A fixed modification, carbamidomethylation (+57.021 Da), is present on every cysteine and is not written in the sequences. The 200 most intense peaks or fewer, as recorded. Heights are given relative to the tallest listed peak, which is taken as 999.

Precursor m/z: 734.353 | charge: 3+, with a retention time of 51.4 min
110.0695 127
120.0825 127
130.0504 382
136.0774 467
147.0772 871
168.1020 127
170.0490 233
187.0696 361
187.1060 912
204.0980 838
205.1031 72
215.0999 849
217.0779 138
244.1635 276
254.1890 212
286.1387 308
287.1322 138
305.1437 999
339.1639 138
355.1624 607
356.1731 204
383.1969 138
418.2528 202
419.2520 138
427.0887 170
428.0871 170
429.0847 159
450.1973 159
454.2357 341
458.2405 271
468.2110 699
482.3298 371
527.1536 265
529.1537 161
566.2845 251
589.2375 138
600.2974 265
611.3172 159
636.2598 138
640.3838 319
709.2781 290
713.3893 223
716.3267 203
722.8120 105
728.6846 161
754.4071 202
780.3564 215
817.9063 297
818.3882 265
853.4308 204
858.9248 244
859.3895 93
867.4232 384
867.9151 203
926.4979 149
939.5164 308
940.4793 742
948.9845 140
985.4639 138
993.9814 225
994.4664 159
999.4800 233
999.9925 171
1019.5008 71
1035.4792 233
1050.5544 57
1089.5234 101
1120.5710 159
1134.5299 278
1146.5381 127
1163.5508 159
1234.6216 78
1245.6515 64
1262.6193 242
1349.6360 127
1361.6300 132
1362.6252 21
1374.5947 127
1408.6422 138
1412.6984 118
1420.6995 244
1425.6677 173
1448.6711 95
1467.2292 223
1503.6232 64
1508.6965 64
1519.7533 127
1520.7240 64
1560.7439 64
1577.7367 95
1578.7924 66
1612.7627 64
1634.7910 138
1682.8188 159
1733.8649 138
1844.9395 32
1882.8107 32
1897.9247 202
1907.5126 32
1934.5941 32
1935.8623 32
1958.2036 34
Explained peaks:
305.1437	y3
187.1060	a2
147.0772	y1
215.0999	b2
204.0980	y2
468.2110	y4
355.1624	b4-18
136.0774	Y immonium
867.4232	b17^2
130.0504	y1-17
187.0696	y2-17
454.2357	b5-18
286.1387	b3
817.9063	b16^2
600.2974	b6
858.9248	b17-17^2
999.4800	b19^2
993.9814	y19^2
713.3893	b7
1897.9247	y18-18
728.6846	precursor-17^3
450.1973	y4-18
1120.5710	b11
926.4979	b9
287.1322	y3-18
985.4639	y19-17^2
1634.7910	b16
1733.8649	b17
110.0695	H immonium
1577.7367	b15
205.1031	y2 M+1
1560.7439	b15-17
Proposed sequence: DVASVQLNVGHVDENGVYTGQ
Chance of being right: 99%
Calculated mass: 2200.0396 Da
Precursor neutral mass: 2200.037 Da
Peptide ends: one end was not made by the enzyme

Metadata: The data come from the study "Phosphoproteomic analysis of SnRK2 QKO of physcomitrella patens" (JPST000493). Sample details: organism: Physcomitrella patens. The protease used was trypsin. Spectrometer: TripleTOF 5600.